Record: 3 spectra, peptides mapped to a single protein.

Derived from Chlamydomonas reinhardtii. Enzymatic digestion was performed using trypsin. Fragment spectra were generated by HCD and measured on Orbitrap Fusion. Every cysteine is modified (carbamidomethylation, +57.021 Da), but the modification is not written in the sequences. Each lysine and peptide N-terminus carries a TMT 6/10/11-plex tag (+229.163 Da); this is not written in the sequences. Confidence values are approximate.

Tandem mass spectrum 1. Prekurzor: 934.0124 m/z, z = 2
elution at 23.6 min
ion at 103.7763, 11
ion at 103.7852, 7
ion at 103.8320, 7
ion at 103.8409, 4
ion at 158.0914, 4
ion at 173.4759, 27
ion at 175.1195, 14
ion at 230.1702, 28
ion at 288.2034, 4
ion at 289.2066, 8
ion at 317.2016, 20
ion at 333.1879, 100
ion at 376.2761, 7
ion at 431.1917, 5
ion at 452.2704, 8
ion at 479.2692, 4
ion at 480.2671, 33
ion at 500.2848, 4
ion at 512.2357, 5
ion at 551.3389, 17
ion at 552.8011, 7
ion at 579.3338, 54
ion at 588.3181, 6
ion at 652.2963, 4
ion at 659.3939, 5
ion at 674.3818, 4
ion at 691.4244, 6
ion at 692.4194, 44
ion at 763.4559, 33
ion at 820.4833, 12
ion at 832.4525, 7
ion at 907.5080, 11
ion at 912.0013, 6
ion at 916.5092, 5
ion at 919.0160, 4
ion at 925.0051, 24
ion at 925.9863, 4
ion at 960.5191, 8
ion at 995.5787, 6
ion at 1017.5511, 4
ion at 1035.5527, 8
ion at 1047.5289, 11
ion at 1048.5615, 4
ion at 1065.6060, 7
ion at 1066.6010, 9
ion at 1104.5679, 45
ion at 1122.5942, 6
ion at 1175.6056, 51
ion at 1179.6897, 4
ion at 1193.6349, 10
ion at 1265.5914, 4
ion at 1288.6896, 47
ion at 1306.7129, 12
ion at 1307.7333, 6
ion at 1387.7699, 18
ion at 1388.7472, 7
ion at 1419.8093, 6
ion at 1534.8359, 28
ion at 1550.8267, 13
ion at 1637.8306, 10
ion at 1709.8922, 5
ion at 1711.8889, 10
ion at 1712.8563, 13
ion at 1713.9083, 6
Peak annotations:
175.1195,y1 +R
333.1879,y3 +GT
674.3818,y6 +LID
832.4525,y8 +SA
960.5191,y9 +Q
1104.5679,y11 +GS
1175.6056,y12 +A
1288.6896,y13 +L
1387.7699,y14 +V
1550.8267,y15 +Y
317.2016,b1 +S
480.2671,b2 +Y
579.3338,b3 +V
692.4194,b4 +L
763.4559,b5 +A
820.4833,b6 +G
907.5080,b7 +S
1122.5942,b9 +QS
1193.6349,b10 +A
1306.7129,b11 +L
1419.8093,b12 +I
1534.8359,b13 +D
158.0914,y1-NH3
431.1917,y4-NH3
1017.5511,b8-H2O
289.2066,a1
452.2704,a2
551.3389,a3
925.0051,p-H2O++
230.1702,intact tag
Best hit: SYVLAGSQSALIDGTR (prob. 99%)

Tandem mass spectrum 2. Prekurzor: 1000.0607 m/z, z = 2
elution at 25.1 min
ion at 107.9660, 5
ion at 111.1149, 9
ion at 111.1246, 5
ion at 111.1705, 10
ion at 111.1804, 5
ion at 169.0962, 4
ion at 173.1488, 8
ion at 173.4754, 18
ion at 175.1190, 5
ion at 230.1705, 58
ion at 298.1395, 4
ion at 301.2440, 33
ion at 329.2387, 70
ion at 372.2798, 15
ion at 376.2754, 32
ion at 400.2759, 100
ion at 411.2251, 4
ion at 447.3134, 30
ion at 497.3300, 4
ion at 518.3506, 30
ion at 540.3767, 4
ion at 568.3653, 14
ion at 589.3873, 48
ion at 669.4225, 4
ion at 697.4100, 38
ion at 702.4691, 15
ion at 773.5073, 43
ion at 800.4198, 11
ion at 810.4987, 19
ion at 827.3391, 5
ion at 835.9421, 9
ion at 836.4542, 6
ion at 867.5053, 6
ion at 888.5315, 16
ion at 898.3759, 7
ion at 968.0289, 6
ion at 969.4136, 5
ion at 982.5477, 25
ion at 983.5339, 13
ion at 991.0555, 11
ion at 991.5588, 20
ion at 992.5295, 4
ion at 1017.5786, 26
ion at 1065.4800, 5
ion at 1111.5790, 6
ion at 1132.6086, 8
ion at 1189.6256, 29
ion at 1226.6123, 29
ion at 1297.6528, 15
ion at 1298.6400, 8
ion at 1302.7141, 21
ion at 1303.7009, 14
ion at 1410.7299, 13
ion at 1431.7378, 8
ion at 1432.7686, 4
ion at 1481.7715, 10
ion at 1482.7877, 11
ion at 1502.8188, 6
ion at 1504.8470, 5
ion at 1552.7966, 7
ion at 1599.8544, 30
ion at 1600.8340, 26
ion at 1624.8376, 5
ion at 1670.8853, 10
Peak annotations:
376.2754,y1 +K
447.3134,y2 +A
518.3506,y3 +A
589.3873,y4 +A
702.4691,y5 +I
773.5073,y6 +A
888.5315,y7 +D
1017.5786,y8 +E
1132.6086,y9 +D
1189.6256,y10 +G
1302.7141,y11 +L
1431.7378,y12 +E
1599.8544,y14 +PA
800.4198,y14++
1670.8853,y15 +A
835.9421,y15++
329.2387,b1 +V
400.2759,b2 +A
497.3300,b3 +P
568.3653,b4 +A
697.4100,b5 +E
810.4987,b6 +L
867.5053,b7 +G
982.5477,b8 +D
1111.5790,b9 +E
1226.6123,b10 +D
1297.6528,b11 +A
1410.7299,b12 +I
1481.7715,b13 +A
1552.7966,b14 +A
301.2440,a1
372.2798,a2
991.0555,p-H2O++
991.5588,p-NH3++
169.0962,int. AP
298.1395,int. PAE
411.2251,int. PAEL
230.1705,intact tag
Best hit: VAPAELGDEDAIAAAK (prob. 99%)

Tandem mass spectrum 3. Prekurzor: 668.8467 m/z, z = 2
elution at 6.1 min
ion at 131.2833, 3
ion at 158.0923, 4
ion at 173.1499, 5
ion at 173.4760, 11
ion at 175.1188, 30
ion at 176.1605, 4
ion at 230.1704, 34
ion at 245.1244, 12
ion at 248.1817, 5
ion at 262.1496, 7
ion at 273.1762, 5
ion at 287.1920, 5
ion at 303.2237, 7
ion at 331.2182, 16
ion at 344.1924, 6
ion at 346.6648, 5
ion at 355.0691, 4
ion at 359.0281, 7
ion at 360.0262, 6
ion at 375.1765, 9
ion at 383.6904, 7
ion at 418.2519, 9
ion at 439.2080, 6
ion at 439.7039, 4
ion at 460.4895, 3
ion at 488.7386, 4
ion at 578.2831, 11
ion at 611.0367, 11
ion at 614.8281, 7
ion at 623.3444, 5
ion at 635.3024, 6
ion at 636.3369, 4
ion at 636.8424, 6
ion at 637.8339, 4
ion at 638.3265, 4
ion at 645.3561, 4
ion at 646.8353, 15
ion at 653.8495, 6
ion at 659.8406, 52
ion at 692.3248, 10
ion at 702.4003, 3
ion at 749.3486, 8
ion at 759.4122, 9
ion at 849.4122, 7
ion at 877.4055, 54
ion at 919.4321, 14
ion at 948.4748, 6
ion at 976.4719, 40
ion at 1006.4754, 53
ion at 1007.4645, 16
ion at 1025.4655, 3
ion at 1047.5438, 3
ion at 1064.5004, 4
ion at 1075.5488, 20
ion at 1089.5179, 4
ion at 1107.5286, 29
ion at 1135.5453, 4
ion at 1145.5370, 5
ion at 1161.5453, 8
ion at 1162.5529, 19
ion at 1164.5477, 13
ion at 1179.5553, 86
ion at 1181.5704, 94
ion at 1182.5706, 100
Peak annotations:
175.1188,y1 +R
262.1496,y2 +S
702.4003,y7
759.4122,y8 +G
919.4321,y9 +C
1006.4754,y10 +S
331.2182,b1 +T
418.2519,b2 +S
578.2831,b3 +C
635.3024,b4 +G
692.3248,b5 +G
749.3486,b6 +G
877.4055,b7 +Q
976.4719,b8 +V
1075.5488,b9 +V
1162.5529,b10 +S
158.0923,y1-NH3
245.1244,y2-NH3
344.1924,y3-NH3
1145.5370,b10-NH3
303.2237,a1
849.4122,a7
948.4748,a8
1047.5438,a9
659.8406,p-H2O++
230.1704,intact tag
Best hit: TSCGGGQVVSR (prob. 99%)

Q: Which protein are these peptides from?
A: CUB domain-containing protein (CHLRE_02g094600v5, A0A2K3E1H0).